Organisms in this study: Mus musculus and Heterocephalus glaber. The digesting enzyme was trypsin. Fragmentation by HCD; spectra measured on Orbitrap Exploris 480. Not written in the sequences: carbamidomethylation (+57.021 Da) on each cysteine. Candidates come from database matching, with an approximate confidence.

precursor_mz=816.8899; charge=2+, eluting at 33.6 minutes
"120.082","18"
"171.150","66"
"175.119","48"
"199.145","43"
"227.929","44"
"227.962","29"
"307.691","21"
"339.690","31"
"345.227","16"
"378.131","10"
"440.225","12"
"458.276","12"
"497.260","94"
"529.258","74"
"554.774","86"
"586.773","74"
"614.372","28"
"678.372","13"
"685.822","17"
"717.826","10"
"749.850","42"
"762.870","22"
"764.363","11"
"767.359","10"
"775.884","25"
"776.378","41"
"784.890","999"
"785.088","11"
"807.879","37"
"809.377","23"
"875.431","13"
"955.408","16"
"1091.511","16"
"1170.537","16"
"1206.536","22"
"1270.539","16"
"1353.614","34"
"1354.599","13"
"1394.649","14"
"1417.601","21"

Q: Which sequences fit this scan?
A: VVFDDTYDRSM[Oxidation]LR
ID confidence: 99%
Other candidates: none found

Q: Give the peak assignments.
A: 120.082 is immonium F | 171.150 is a2 | 175.119 is y1 | 199.145 is b2 | 378.131 is internal FDD | 458.276 is y4-CH4SO | 497.260 is y8-CH4SO^2 | 529.258 is y8^2 | 554.774 is y9-CH4SO^2 | 586.773 is y9^2 | 614.372 is y5-CH4SO | 678.372 is y5 | 685.822 is y11-CH4SO^2 | 717.826 is y11^2 | 767.359 is y12^2 | 776.378 is y6-NH3 | 784.890 is precursor-CH4SO^2 | 807.879 is precursor-H2O^2 | 955.408 is b8 | 1270.539 is y10-NH3 | 1417.601 is y11-NH3